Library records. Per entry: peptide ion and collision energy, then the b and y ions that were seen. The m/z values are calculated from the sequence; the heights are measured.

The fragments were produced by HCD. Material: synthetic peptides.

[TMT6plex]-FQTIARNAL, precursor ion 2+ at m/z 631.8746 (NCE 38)
132.1019 [14] [y1]
203.1390 [19] [y2]
317.1819 [6] [y3]
377.2386 [74] [b1]
473.2831 [13] [y4]
473.7872 [79] [b6(2+)]
505.2972 [52] [b2]
530.8087 [39] [b7(2+)]
544.3202 [22] [y5]
566.3273 [27] [b8(2+)]
606.3448 [100] [b3]
657.4042 [16] [y6]
719.4290 [64] [b4]
758.4519 [28] [y7]
790.4661 [40] [b5]
886.5105 [35] [y8]
1060.6101 [2] [b7]

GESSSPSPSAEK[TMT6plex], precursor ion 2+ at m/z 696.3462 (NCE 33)
187.0713 [20] [b2]
274.1034 [17] [b3]
376.2757 [25] [y1]
424.2398 [16] [y6(2+)]
472.7661 [17] [y7(2+)]
505.3183 [24] [y2]
516.2822 [8] [y8(2+)]
576.3555 [19] [y3]
663.3875 [22] [y4]
760.4402 [96] [y5]
847.4723 [25] [y6]
944.5250 [100] [y7]
1031.5570 [16] [y8]

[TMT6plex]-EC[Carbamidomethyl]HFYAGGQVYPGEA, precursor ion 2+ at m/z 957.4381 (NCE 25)
219.0975 [2] [y2]
276.1190 [2] [y3]
359.2128 [1] [b1]
373.1718 [100] [y4]
519.2435 [3] [b2]
536.2351 [33] [y5]
547.7500 [1] [b7(2+)]
576.2607 [4] [b8(2+)]
640.2900 [56] [b9(2+)]
656.3024 [4] [b3]
689.8242 [97] [b10(2+)]
763.3621 [2] [y7]
771.3559 [64] [b11(2+)]
803.3708 [6] [b4]
819.8823 [2] [b12(2+)]
820.3835 [2] [y8]
848.3930 [3] [b13(2+)]
912.9143 [15] [b14(2+)]
966.4341 [7] [b5]
1037.4712 [8] [b6]
1094.4927 [2] [b7]
1151.5142 [2] [b8]
1279.5728 [9] [b9]
1378.6411 [21] [b10]
1541.7045 [35] [b11]

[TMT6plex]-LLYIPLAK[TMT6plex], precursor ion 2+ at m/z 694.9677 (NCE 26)
343.2543 [20] [b1]
376.2757 [8] [y1]
447.3128 [6] [y2]
456.3383 [22] [b2]
560.3969 [2] [y3]
619.4017 [33] [b3]
657.4497 [100] [y4]
732.4857 [67] [b4]
770.5338 [18] [y5]
933.5970 [21] [y6]
942.6226 [3] [b6]
1013.6597 [4] [b7]
1046.6812 [19] [y7]

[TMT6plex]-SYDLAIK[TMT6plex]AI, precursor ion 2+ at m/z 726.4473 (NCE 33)
317.2022 [25] [b1]
480.2656 [10] [b2]
560.3969 [38] [y3]
595.2925 [100] [b3]
625.3815 [99] [b7(2+)]
660.9000 [73] [b8(2+)]
673.4810 [22] [y4]
708.3766 [25] [b4]
744.5181 [25] [y5]
779.4137 [43] [b5]
857.6022 [57] [y6]
892.4977 [27] [b6]
972.6291 [13] [y7]
1135.6924 [14] [y8]

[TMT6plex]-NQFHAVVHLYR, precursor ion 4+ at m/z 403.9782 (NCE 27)
175.1190 [19] [y1]
226.1368 [8] [y3(2+)]
294.6663 [35] [y4(2+)]
332.1909 [25] [y8(3+)]
338.1823 [63] [y2]
344.2131 [29] [b1]
378.7032 [53] [b4(2+)]
381.2137 [5] [y9(3+)]
388.2155 [16] [b8(3+)]
393.7347 [7] [y6(2+)]
414.2217 [100] [b5(2+)]
425.9102 [1] [b9(3+)]
429.2532 [35] [y7(2+)]
451.2664 [93] [y3]
463.7559 [81] [b6(2+)]
472.2717 [63] [b2]
480.2646 [1] [b10(3+)]
497.7827 [35] [y8(2+)]
513.2901 [39] [b7(2+)]
571.3169 [2] [y9(2+)]
581.8196 [7] [b8(2+)]
588.3253 [18] [y4]
619.3401 [21] [b3]
687.3937 [11] [y5]
756.3990 [1] [b4]
786.4621 [8] [y6]
857.4992 [6] [y7]
926.5046 [2] [b6]
1025.5730 [3] [b7]

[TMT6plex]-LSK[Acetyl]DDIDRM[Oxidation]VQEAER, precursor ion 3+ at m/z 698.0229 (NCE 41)
175.1190 [100] [y1]
300.6996 [1] [b3(2+)]
304.1616 [6] [y2]
343.2543 [33] [b1]
358.2130 [4] [b4(2+)]
375.1987 [40] [y3]
415.7265 [4] [b5(2+)]
430.2863 [19] [b2]
504.2412 [15] [y4]
517.7560 [3] [y8(2+)]
600.3918 [9] [b3]
607.8326 [15] [b8(2+)]
631.8115 [2] [y10(2+)]
632.2998 [21] [y5]
681.3503 [2] [b9(2+)]
715.4188 [37] [b4]
730.8845 [1] [b10(2+)]
731.3682 [22] [y6]
794.9138 [2] [b11(2+)]
830.4457 [67] [b5]
943.5298 [6] [b6]
1058.5568 [18] [b7]

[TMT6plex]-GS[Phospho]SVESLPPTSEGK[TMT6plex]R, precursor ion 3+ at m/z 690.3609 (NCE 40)
175.1190 [53] [y1]
266.6920 [2] [y2(2+)]
287.1917 [16] [b1]
295.2028 [23] [y3(2+)]
359.7241 [3] [y4(2+)]
403.2401 [4] [y5(2+)]
454.1900 [7] [b2]
502.2903 [20] [y7(2+)]
541.2220 [2] [b3]
550.8167 [100] [y8(2+)]
607.3588 [6] [y9(2+)]
640.2905 [8] [b4]
650.8748 [11] [y10(2+)]
715.3961 [5] [y11(2+)]
764.9302 [3] [y12(2+)]
769.3331 [7] [b5]
805.4730 [4] [y5]
808.4463 [4] [y13(2+)]
856.3651 [2] [b6]
906.5206 [5] [y6]
1003.5734 [19] [y7]
1100.6261 [34] [y8]

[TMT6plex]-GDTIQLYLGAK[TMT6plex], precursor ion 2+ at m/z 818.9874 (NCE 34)
287.1917 [11] [b1]
376.2757 [58] [y1]
402.2186 [74] [b2]
447.3128 [30] [y2]
503.2663 [47] [b3]
504.3343 [100] [y3]
616.3503 [43] [b4]
617.4184 [58] [y4]
744.4089 [84] [b5]
780.4817 [89] [y5]
857.4930 [73] [b6]
893.5658 [45] [y6]
1020.5563 [71] [b7]
1021.6243 [46] [y7]
1133.6404 [40] [b8]
1134.7084 [21] [y8]
1190.6619 [27] [b9]
1235.7561 [39] [y9]
1261.6990 [25] [b10]

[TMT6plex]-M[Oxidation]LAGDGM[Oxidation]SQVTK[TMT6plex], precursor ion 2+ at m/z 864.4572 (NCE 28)
376.2757 [67] [y1]
377.2056 [67] [b1]
477.3234 [67] [y2]
490.2897 [33] [b2]
561.3268 [33] [b3]
733.3752 [100] [b5]
995.5393 [67] [y7]

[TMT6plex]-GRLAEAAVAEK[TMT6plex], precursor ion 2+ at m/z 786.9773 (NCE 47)
287.1917 [35] [b1]
376.2757 [100] [y1]
378.7319 [8] [b5(2+)]
414.2505 [6] [b6(2+)]
443.2928 [89] [b2]
449.7690 [10] [b7(2+)]
505.3183 [33] [y2]
556.3768 [8] [b3]
576.3555 [44] [y3]
627.4139 [13] [b4]
675.4238 [14] [y4]
746.4610 [13] [y5]
756.4565 [56] [b5]
817.4981 [11] [y6]
827.4937 [14] [b6]
898.5308 [16] [b7]
997.5992 [10] [b8]
1197.6790 [13] [b10]

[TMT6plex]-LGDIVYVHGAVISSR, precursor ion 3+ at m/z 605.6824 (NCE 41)
175.1190 [17] [y1]
262.1510 [4] [y2]
343.2543 [7] [b1]
345.2007 [2] [y7(2+)]
349.1830 [6] [y3]
400.2757 [3] [b2]
413.7301 [18] [y8(2+)]
462.2671 [10] [y4]
463.2643 [2] [y9(2+)]
515.3027 [100] [b3]
561.3355 [10] [y5]
563.8265 [2] [b8(2+)]
592.3373 [5] [b9(2+)]
627.8558 [2] [b10(2+)]
628.3867 [78] [b4]
632.3726 [16] [y6]
689.3940 [76] [y7]
727.4551 [80] [b5]
826.4530 [32] [y8]
890.5185 [32] [b6]
925.5214 [7] [y9]
989.5869 [8] [b7]
1088.5847 [5] [y10]

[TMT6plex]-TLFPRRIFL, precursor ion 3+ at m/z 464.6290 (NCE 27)
132.1019 [19] [y1]
279.1703 [14] [y2]
331.2179 [9] [b1]
401.2583 [9] [y6(2+)]
422.7657 [7] [b5(2+)]
444.3019 [100] [b2]
474.7925 [3] [y7(2+)]
500.8163 [11] [b6(2+)]
531.3345 [4] [y8(2+)]
548.3555 [8] [y4]
591.3704 [19] [b3]
688.4232 [7] [b4]